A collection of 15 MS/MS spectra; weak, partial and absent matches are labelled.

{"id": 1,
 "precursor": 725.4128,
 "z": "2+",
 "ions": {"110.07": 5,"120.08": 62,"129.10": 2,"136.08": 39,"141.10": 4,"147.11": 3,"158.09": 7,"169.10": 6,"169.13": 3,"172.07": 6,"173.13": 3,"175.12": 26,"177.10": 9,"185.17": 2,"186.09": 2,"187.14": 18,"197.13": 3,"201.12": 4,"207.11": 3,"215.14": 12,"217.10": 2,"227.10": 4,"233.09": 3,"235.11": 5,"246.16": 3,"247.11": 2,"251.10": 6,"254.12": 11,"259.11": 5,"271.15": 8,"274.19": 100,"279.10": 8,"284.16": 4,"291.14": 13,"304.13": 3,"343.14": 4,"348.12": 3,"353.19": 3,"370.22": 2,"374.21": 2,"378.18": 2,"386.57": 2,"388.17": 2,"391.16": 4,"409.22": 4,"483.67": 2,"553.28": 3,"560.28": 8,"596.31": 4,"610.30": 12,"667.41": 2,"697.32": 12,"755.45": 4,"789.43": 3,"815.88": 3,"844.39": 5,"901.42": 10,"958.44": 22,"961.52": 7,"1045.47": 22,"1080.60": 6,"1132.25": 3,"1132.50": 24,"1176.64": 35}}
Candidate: NRVPEVPIVGDVR (99%)
Chemical formula: C63H108N20O19
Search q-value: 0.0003
Annotation:
- y1, 175.12
- y2, 274.19
- y7, 755.45
- y10, 1080.60
- b2, 271.15
- b3, 370.22
- b5, 596.31
- b11, 1176.64
- y1-NH3, 158.09
- b2-NH3, 254.12
- b3-NH3, 353.19

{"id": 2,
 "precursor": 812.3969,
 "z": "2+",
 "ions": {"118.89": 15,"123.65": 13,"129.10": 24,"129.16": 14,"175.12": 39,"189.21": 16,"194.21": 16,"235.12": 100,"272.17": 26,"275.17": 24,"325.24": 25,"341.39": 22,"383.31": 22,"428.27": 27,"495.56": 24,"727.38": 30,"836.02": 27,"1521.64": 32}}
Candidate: GEYDPHVVPSDRPR (90%)
Chemical formula: C70H106N22O23
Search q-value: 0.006
Species: Synechococcus elongatus
Annotation:
- y1, 175.12
- y2, 272.17
- y3, 428.27
- y6, 727.38

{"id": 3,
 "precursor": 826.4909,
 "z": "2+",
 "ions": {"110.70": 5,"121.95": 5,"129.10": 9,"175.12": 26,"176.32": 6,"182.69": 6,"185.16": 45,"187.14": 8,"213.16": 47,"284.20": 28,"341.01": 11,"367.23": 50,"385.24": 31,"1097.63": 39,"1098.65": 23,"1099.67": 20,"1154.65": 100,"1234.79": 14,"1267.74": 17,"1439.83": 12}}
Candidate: IVATIGPATSKPEVLR (90%)
Chemical formula: C74H130N20O22
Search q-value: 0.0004
Species: Synechococcus elongatus
Annotation:
- y1, 175.12
- y10, 1097.63
- y11, 1154.65
- y12, 1267.74
- y14, 1439.83
- b2, 213.16
- b3, 284.20
- b4, 385.24
- b4-H2O, 367.23
- a2, 185.16

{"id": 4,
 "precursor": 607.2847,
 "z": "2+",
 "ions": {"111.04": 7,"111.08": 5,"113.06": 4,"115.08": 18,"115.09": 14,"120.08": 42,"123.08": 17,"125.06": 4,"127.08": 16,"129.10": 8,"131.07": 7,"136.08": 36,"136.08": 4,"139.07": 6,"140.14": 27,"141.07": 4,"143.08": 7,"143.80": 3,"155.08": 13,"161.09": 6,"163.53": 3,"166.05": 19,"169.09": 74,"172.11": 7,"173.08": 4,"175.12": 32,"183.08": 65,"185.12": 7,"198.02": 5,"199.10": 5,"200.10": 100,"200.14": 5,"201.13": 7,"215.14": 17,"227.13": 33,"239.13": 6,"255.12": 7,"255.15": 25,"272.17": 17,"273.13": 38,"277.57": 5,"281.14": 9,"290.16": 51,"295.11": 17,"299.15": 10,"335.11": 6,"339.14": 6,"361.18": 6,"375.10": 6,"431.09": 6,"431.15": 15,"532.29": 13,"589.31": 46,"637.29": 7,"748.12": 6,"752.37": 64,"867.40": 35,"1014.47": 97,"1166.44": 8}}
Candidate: AQFDYGPYPR (99%)
Chemical formula: C57H76N14O16
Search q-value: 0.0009
Species: Synechococcus elongatus
Annotation:
- y1, 175.12
- y2, 272.17
- y4, 532.29
- y5, 589.31
- y6, 752.37
- y7, 867.40
- y8, 1014.47
- b2, 200.10
- y2-NH3, 255.15
- b2-NH3, 183.08
- a2, 172.11
- int(GP), 155.08
- immonium F, 120.08
- immonium Y, 136.08

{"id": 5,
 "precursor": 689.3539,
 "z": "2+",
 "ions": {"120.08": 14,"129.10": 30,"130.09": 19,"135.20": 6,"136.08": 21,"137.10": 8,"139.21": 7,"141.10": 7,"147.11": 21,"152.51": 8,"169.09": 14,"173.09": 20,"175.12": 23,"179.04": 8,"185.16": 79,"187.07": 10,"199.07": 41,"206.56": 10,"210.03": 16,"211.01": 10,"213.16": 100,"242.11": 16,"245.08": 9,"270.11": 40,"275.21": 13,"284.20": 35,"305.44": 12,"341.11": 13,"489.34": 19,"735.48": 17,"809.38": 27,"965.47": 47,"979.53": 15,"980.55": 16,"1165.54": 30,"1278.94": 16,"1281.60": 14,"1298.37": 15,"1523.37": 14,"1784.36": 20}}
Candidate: VLAEGVETEFQR (90%)
Chemical formula: C60H96N16O21
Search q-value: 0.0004
Annotation:
- y1, 175.12
- y6, 809.38
- y8, 965.47
- y10, 1165.54
- b2, 213.16
- b3, 284.20
- a2, 185.16
- int(EG), 187.07
- immonium F, 120.08

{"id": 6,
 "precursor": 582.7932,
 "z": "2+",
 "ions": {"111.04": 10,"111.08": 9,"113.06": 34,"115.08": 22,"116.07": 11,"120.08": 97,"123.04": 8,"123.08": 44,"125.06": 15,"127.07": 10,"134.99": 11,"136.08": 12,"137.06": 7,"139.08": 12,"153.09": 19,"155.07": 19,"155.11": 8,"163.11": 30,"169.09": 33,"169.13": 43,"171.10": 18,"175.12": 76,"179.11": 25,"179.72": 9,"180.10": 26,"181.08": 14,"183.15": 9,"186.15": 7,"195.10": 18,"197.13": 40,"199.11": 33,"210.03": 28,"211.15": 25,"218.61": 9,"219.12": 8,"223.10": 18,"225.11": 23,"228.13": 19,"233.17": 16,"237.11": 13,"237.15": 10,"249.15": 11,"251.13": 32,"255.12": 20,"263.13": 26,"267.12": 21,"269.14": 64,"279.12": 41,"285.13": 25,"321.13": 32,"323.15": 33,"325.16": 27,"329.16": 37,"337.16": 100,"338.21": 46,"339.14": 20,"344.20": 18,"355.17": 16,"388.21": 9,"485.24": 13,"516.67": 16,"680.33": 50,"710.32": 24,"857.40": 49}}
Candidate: [-17.0265]-QLLM[+15.9949]VSGFDR (75%)
Annotation:
- y1, 175.12
- y6, 680.33
- b3, 338.21
- b4, 485.24
- a2, 197.13
- immonium F, 120.08

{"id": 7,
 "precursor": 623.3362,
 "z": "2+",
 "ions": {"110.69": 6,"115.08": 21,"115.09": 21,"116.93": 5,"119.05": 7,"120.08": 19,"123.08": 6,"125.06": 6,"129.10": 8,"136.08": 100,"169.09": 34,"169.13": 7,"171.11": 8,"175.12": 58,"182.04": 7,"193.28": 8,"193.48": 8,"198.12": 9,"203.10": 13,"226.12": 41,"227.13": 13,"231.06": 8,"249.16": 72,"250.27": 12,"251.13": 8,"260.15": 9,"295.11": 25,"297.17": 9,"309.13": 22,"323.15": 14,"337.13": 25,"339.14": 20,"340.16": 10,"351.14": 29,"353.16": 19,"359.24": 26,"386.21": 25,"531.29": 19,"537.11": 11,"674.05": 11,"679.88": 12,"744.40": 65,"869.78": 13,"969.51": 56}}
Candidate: YLPQNVGDIAR (90%)
Chemical formula: C55H88N16O17
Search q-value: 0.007
Annotation:
- y1, 175.12
- y3, 359.24
- y5, 531.29
- y7, 744.40
- y9, 969.51
- a2, 249.16
- int(PQ-CO), 198.12
- int(PQ), 226.12
- int(PQN), 340.16
- immonium Y, 136.08

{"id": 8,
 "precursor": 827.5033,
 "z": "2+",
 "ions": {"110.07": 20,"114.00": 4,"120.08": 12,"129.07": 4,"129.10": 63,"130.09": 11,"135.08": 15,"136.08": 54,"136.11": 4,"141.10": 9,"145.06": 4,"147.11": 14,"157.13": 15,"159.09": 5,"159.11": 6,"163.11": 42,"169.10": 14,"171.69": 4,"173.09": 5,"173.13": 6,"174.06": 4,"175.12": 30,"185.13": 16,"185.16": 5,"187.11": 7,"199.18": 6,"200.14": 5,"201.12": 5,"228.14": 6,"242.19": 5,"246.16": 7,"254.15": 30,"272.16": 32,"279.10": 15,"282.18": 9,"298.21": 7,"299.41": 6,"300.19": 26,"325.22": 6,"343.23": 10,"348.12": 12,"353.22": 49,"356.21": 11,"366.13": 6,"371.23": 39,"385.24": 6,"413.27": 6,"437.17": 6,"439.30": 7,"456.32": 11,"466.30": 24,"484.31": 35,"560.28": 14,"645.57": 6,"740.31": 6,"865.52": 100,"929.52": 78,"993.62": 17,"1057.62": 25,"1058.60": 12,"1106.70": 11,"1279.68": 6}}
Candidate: ALSVLIKPAGM[+15.9949]GLLVR (90%)
Chemical formula: C75H136N20O19S
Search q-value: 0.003
Annotation:
- y1, 175.12
- y9, 929.52
- y10, 1057.62
- b2, 185.13
- b3, 272.16
- b4, 371.23
- b5, 484.31
- y9-CH4SO, 865.52
- y10-CH4SO, 993.62
- y11-CH4SO, 1106.70
- b3-H2O, 254.15
- b4-H2O, 353.22
- b5-H2O, 466.30
- a2, 157.13
- a4, 343.23
- a5, 456.32
- int(LSV-H2O), 282.18
- int(LSV), 300.19

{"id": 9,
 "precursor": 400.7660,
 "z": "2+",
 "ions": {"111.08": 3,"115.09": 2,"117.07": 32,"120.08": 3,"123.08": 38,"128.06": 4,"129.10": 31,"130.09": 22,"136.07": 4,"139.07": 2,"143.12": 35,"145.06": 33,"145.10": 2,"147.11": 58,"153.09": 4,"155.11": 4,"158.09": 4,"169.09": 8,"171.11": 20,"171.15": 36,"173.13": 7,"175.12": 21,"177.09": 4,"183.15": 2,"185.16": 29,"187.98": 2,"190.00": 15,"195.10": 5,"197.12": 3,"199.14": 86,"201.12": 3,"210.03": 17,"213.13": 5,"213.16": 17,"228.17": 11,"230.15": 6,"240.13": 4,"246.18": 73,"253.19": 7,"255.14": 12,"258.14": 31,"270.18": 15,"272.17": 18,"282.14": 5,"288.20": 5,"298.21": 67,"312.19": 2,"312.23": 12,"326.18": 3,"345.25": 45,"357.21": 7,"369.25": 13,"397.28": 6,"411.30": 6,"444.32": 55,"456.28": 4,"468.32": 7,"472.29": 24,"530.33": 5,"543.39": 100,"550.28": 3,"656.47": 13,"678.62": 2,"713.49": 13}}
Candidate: SGIVVVVK (99%)
Chemical formula: C37H69N9O10
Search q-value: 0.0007
Species: Synechococcus elongatus
Annotation:
- y1, 147.11
- y2, 246.18
- y3, 345.25
- y4, 444.32
- y5, 543.39
- y6, 656.47
- y7, 713.49
- b2, 145.06
- b3, 258.14
- b4, 357.21
- y1-H2O, 129.10
- y1-NH3, 130.09
- y2-H2O, 228.17
- b3-H2O, 240.13
- a2, 117.07
- a3, 230.15
- int(GI-CO), 143.12
- int(GI), 171.11
- int(VV-CO), 171.15
- int(IV-CO), 185.16
- int(VV), 199.14
- int(IV), 213.16
- int(GIV), 270.18
- int(VVV), 298.21
- int(IVV), 312.23
- int(GIVV), 369.25
- int(VVVV), 397.28
- int(IVVV), 411.30

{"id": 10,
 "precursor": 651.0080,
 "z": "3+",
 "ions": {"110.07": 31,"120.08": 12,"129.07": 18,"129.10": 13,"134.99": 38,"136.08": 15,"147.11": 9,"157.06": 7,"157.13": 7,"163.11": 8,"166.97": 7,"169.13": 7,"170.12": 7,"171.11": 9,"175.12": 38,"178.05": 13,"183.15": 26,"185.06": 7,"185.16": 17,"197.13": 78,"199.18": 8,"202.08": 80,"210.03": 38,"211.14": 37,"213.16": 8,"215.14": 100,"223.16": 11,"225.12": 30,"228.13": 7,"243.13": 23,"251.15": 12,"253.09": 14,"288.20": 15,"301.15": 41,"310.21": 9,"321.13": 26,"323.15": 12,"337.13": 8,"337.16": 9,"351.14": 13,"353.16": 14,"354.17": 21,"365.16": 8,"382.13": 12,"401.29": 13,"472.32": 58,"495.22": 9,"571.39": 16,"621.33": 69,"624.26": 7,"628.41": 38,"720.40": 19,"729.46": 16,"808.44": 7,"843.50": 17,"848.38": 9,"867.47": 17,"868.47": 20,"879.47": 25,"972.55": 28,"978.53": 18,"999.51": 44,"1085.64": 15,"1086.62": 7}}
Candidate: EIELEDHIENTGVALIR (99%)
Chemical formula: C84H139N23O30
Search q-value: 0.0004
Annotation:
- y1, 175.12
- y2, 288.20
- y3, 401.29
- y4, 472.32
- y5, 571.39
- y6, 628.41
- y7, 729.46
- y8, 843.50
- y9, 972.55
- y10, 1085.64
- b2, 243.13
- b2-H2O, 225.12
- b3-H2O, 354.17
- b7-H2O, 848.38
- a2, 215.14
- int(GVA), 228.13
- int(EDH), 382.13
- int(LEDH), 495.22
- immonium H, 110.07

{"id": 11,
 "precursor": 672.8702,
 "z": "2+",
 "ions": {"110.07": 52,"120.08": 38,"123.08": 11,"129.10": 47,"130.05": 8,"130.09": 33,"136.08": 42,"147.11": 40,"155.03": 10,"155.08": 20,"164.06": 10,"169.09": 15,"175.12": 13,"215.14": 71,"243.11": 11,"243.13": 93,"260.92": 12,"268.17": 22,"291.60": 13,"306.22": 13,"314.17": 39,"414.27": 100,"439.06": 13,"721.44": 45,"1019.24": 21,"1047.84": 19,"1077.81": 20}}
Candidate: LEAYFHAVPGLK (90%)
Chemical formula: C65H97N15O16
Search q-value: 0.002
Species: Synechococcus elongatus
Annotation:
- y1, 147.11
- y4, 414.27
- y7, 721.44
- b2, 243.13
- b3, 314.17
- y1-H2O, 129.10
- y1-NH3, 130.09
- a2, 215.14
- int(PG), 155.08
- int(AVP), 268.17
- immonium H, 110.07
- immonium F, 120.08
- immonium Y, 136.08

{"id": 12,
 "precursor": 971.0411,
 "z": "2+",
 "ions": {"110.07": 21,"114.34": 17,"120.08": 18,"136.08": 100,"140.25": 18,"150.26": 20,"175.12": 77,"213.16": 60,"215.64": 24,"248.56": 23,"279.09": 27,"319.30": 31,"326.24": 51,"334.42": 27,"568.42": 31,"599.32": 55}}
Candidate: VLLITADRDQNVELSVR (60%)
Annotation:
- y1, 175.12
- b2, 213.16
- b3, 326.24
- y10-H2O++, 599.32

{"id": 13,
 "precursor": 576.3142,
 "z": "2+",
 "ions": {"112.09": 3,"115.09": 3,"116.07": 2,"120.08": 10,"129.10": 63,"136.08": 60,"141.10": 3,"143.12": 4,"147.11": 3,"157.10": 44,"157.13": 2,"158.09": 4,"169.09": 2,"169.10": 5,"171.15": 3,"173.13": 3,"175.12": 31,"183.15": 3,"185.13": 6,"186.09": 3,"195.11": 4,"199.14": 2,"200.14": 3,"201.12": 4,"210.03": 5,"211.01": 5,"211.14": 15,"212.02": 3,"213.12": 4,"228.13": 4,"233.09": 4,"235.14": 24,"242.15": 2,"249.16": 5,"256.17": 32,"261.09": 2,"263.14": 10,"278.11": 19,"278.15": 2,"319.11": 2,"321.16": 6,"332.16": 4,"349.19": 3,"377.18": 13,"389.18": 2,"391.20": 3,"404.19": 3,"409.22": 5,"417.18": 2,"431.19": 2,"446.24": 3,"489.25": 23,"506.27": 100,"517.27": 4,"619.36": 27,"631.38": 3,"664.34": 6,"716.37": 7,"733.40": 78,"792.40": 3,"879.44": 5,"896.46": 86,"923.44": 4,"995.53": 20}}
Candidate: GVVYNLPAYR (99%)
Chemical formula: C54H82N14O14
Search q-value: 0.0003
Species: Synechococcus elongatus
Annotation:
- y1, 175.12
- y3, 409.22
- y4, 506.27
- y5, 619.36
- y6, 733.40
- y7, 896.46
- y8, 995.53
- b2, 157.10
- b3, 256.17
- y1-NH3, 158.09
- y2-NH3, 321.16
- y4-NH3, 489.25
- y6-NH3, 716.37
- y7-NH3, 879.44
- a2, 129.10
- int(PA-CO), 141.10
- int(PA), 169.10
- int(VV-CO), 171.15
- int(LP-CO), 183.15
- int(VV), 199.14
- int(NL-CO), 200.14
- int(LP), 211.14
- int(NL), 228.13
- int(VY-CO), 235.14
- int(VY), 263.14
- int(YN), 278.11
- int(PAY), 332.16
- int(VYN), 377.18
- int(YNL), 391.20
- immonium R-NH3, 112.09
- immonium Y, 136.08

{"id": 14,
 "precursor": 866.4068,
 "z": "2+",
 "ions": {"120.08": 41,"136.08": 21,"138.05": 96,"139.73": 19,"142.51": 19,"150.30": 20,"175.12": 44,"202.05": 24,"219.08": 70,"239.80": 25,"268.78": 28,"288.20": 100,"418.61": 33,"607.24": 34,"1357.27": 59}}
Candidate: AM[+15.9949]GTTFNSGVM[+15.9949]VTDLR (60%)
Annotation:
- y1, 175.12
- y2, 288.20
- b2, 219.08
- b6-H2O, 607.24
- immonium F, 120.08

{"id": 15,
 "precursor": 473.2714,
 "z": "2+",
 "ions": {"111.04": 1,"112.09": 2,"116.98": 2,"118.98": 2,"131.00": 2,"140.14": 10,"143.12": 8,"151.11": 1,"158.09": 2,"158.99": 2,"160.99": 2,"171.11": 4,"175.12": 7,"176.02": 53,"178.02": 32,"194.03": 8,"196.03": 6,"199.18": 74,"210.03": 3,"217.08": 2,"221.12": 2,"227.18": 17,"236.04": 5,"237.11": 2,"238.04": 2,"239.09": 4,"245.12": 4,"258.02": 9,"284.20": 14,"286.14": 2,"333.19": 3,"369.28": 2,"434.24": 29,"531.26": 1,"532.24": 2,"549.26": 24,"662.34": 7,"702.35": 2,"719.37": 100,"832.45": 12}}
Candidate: LLGIDTASR (99%)
Chemical formula: C40H72N12O14
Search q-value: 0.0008
Annotation:
- y1, 175.12
- y3, 333.19
- y4, 434.24
- y5, 549.26
- y6, 662.34
- y7, 719.37
- y8, 832.45
- b2, 227.18
- b3, 284.20
- y1-NH3, 158.09
- y2-NH3, 245.12
- y5-H2O, 531.26
- y5-NH3, 532.24
- y7-NH3, 702.35
- a2, 199.18
- int(LG-CO), 143.12
- int(LG), 171.11
- int(DT), 217.08
- int(GID), 286.14
- immonium R-NH3, 112.09

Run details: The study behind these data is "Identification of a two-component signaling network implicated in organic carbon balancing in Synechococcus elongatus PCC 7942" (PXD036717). In terms of species, the sample is from Synechococcus elongatus PCC 7942 = FACHB-805. The study looks for two-component signaling proteins in Synechococcus elongatus PCC 7942 that may sense sugar or energy status, using a strain engineered to export sucrose (CscB-SPS). Proximity labeling with APEX2 fused to RpaA, CikB, ManS or NblS mapped the protein interactors of each factor against the parent strain without the fusion. The runs here are combined search outputs for each bait-versus-control comparison. Proteolysis: trypsin. Instrument: Q Exactive. Processing: isotope clusters collapsed and converted to charge 1; other peaks left as measured.